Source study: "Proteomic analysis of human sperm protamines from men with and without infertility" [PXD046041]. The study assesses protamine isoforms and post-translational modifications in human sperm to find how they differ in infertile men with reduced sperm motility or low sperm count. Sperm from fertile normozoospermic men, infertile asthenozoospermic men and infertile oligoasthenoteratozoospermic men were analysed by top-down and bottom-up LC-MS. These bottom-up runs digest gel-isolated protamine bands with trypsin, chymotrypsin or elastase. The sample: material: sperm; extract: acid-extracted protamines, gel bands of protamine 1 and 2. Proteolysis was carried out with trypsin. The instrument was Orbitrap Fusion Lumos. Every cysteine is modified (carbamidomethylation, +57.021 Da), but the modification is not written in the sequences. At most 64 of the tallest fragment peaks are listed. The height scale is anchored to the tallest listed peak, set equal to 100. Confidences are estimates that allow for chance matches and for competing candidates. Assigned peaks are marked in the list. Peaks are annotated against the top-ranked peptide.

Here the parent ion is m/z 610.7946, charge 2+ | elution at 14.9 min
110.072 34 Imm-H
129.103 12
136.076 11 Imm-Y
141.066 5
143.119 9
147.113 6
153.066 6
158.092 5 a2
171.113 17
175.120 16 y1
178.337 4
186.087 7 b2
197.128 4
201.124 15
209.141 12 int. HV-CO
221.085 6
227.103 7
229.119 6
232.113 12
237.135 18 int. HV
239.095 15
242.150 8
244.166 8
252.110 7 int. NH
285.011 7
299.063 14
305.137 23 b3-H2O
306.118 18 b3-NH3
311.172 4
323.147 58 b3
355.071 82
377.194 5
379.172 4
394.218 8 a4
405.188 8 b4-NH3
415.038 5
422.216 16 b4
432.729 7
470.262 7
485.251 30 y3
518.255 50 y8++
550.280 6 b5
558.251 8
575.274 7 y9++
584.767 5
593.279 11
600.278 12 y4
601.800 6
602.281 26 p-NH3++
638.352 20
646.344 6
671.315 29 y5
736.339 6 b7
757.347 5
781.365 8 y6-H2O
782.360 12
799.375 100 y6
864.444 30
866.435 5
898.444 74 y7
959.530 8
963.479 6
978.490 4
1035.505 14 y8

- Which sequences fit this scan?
  ANHVQADFYR (confidence 99%)

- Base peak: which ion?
  At m/z 799.375 the ion is y6, which denotes the last 6 residues (QADFYR), charge 1+.

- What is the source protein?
  Cilia- and flagella-associated protein 90 (CFAP90, A4QMS7), residues 120 to 129.

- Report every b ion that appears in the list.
  b2, b3, b4, b5 and b7.

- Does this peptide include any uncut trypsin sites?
  Zero.